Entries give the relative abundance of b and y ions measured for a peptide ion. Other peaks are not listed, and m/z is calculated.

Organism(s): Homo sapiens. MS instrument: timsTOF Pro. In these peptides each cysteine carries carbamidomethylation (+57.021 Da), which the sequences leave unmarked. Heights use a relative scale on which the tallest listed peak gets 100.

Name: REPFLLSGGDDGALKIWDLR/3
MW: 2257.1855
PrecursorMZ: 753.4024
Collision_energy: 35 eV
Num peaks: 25
286.151 57 b2
288.203 48 y2
472.290 98 y7(2+)
530.272 51 b4
536.319 47 y9(2+)
589.309 72 y4
593.833 85 y10(2+)
594.288 95 b11(2+)
643.356 34 b5
658.318 100 b13(2+)
702.393 43 y5
751.884 68 y14(2+)
756.440 36 b6
830.488 53 y6
835.449 60 b16(2+)
843.472 62 b7
986.002 72 b18(2+)
987.028 36 y18(2+)
1071.631 29 y9
1072.542 62 b10
1187.569 38 b11
1301.685 30 y11
1315.628 38 b13
1428.712 19 b14
1502.760 55 y14

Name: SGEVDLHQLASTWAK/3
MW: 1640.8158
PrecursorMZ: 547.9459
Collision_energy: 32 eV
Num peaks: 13
404.229 100 y3
505.277 44 y4
521.277 66 y9(2+)
592.309 59 y5
601.283 6 b6
635.333 78 y11(2+)
663.346 53 y6
684.867 59 y12(2+)
738.342 25 b7
776.430 45 y7
866.400 25 b8
904.489 42 y8
1041.548 41 y9

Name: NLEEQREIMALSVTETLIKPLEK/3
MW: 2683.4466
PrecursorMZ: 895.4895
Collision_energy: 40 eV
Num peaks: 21
364.239 63 y6(2+)
450.215 68 b7(2+)
486.292 62 y4
506.757 79 b8(2+)
572.277 69 b9(2+)
586.350 67 y10(2+)
607.795 74 b10(2+)
614.387 46 y5
635.884 77 y11(2+)
707.853 100 b12(2+)
727.471 38 y6
757.388 51 b13(2+)
807.911 77 b14(2+)
899.422 39 b7
922.957 83 b16(2+)
941.603 81 y8
1012.506 15 b8
1070.646 36 y9
1143.546 7 b9
1171.693 41 y10
1214.583 14 b10

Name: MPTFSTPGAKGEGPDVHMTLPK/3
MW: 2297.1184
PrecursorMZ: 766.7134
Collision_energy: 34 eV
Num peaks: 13
458.297 6 y4
477.217 5 b4
547.787 60 y10(2+)
631.298 52 b13(2+)
640.819 100 y12(2+)
726.397 39 y6
817.422 48 y16(2+)
819.371 44 b8
940.492 30 y8
984.996 70 y19(2+)
1018.503 11 b10
1037.545 48 y9
1084.046 27 y21(2+)